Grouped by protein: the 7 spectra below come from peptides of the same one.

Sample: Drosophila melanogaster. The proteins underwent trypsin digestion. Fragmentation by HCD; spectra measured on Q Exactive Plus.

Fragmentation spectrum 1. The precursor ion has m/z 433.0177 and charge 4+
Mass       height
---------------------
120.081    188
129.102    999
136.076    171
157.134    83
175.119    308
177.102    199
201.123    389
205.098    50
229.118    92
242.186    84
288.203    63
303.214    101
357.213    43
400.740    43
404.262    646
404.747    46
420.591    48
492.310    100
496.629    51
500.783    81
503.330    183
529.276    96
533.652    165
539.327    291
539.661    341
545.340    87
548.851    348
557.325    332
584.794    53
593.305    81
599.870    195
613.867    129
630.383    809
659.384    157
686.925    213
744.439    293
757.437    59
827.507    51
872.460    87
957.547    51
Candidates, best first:
* LKDLYIRPNIVTKR (99%)
Peaks accounted for:
  136.076 immonium Y
  175.119 y1
  201.123 int VT
  229.118 int DL
  242.186 b2
  303.214 y2
  357.213 b3
  404.262 y3
  404.747 y13^4
  420.591 y10^3
  492.310 y8^2
  496.629 y12^3
  503.330 y4
  539.327 y13^3
  539.661 y13^3 M+1
  548.851 y9^2
  557.325 b9^2
  613.867 b10^2
  630.383 y10^2
  686.925 y11^2
  744.439 y12^2
  827.507 y7

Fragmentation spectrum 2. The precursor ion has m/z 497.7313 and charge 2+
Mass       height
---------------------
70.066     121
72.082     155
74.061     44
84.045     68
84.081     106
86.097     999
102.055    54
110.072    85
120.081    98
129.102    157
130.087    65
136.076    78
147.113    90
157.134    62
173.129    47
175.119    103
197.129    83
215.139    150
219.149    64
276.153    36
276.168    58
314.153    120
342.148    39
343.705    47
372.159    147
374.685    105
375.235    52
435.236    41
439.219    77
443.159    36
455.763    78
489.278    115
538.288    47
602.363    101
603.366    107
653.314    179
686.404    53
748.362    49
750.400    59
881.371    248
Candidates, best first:
* LC[+125.0477]DVYEK (99%)
Peaks accounted for:
  72.082 immonium V
  84.045 immonium E-18
  84.081 immonium K-17
  86.097 immonium L/I
  102.055 immonium E
  129.102 y1-18
  130.087 y1-17
  136.076 immonium Y
  147.113 y1
  276.153 y2
  314.153 a2
  342.148 b2
  439.219 y3
  443.159 int C[+125.0477]DV
  538.288 y4
  653.314 y5
  881.371 y6

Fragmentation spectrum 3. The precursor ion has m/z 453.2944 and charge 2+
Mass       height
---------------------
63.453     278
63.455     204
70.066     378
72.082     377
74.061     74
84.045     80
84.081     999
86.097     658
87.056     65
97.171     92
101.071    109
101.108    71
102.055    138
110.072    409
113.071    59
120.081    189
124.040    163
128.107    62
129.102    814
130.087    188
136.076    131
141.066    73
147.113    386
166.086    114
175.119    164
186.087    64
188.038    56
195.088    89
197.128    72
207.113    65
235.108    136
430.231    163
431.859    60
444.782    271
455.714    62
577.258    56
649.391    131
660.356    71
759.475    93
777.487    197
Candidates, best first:
* KKIEFLK (95%)
Peaks accounted for:
  84.045 immonium E-18
  84.081 immonium K-17
  86.097 immonium L/I
  101.108 a1
  102.055 immonium E
  120.081 immonium F
  129.102 y1-18
  130.087 y1-17
  147.113 y1
  444.782 p-17^2
  649.391 y5
  759.475 b6
  777.487 y6

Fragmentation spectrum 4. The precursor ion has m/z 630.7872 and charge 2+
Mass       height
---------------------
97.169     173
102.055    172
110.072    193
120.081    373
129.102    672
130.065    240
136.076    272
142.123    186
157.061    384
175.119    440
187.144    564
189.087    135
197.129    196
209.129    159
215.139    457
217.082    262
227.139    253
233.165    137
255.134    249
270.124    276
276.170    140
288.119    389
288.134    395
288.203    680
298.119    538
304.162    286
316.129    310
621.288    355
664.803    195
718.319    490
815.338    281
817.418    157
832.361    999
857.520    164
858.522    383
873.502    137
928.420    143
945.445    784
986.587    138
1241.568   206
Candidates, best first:
* EWLNSC[+125.0477]DIR (99%)
Peaks accounted for:
  102.055 a1
  175.119 y1
  288.134 a2
  288.203 y2
  298.119 b2-18
  316.129 b2
  718.319 y5
  815.338 y6-17
  832.361 y6
  928.420 y7-17
  945.445 y7

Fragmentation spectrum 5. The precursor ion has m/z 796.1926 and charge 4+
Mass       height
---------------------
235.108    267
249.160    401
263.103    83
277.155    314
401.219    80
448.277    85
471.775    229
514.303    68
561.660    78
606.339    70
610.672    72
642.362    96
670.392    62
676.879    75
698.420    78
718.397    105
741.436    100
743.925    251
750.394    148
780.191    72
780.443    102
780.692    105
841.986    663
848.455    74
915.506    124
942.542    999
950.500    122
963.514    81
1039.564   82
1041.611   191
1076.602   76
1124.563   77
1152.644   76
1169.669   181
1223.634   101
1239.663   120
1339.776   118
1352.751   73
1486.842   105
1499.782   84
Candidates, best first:
* LYVDKKYETVIM[+15.9949]PVFGIQVPFHISTIK (99%)
Peaks accounted for:
  249.160 a2
  277.155 b2
  401.219 int PVFG
  448.277 y4
  471.775 y8^2
  514.303 int PVFGI
  561.660 y15^3
  610.672 y16^3
  642.362 int PVFGIQ
  670.392 y12^2
  676.879 b11^2
  698.420 y6
  743.925 y13^2
  750.394 b12^2
  780.191 p-64^4
  780.443 p-64^4 M+1
  780.692 p-64^4 M+2
  841.986 y15^2
  848.455 b14^2
  915.506 y16^2
  942.542 y8
  950.500 b16^2
  1041.611 y9
  1152.644 y10-17
  1169.669 y10
  1239.663 b10
  1339.776 y12
  1352.751 b11
  1486.842 y13
  1499.782 b12

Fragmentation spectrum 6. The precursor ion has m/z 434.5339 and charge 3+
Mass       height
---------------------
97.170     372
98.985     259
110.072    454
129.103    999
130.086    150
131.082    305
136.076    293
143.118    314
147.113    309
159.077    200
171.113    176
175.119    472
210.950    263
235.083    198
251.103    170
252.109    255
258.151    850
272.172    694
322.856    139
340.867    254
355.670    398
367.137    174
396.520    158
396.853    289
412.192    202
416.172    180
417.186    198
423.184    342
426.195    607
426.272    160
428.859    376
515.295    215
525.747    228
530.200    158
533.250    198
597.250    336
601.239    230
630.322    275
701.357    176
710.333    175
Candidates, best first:
* NHDYAADDKPR (99%)
Peaks accounted for:
  110.072 immonium H
  136.076 immonium Y
  175.119 y1
  235.083 b2-17
  252.109 b2
  258.151 y4^2
  272.172 y2
  367.137 b3
  396.520 y10^3
  428.859 p-17^3
  515.295 y4
  525.747 y9^2
  530.200 b4
  601.239 b5
  630.322 y5
  701.357 y6

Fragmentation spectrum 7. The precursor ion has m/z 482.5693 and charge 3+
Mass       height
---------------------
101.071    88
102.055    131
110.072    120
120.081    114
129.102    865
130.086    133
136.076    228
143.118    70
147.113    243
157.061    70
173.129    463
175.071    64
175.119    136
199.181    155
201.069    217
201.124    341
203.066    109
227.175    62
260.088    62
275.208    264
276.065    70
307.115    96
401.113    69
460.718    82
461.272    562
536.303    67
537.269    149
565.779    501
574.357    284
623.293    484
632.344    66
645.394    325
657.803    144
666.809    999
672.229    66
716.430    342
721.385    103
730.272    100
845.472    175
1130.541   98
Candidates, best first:
* LSDGC[+125.0477]EAAIGEKK (99%)
Peaks accounted for:
  102.055 immonium E
  129.102 y1-18
  130.086 y1-17
  147.113 y1
  173.129 a2
  175.071 int SD-28
  201.124 b2
  203.066 int SD
  260.088 int SDG
  275.208 y2
  401.113 int DGC[+125.0477]
  461.272 y4
  537.269 y9^2
  565.779 y10^2
  574.357 y5
  623.293 y11^2
  645.394 y6
  657.803 y12-18^2
  666.809 y12^2
  716.430 y7
  730.272 b6
  845.472 y8
  1130.541 y10

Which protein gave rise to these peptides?
FACT complex subunit spt16 (dre4, Q8IRG6).

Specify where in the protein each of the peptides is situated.
KKIEFLK (85-91), LSDGCEAAIGEKK (218-230), LCDVYEK (323-329), LYVDKKYETVIMPVFGIQVPFHISTIK (535-561), LKDLYIRPNIVTKR (668-681), EWLNSCDIR (890-898), NHDYAADDKPR (1006-1016).

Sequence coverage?
The covered part amounts to 88 of 1083 residues (8%).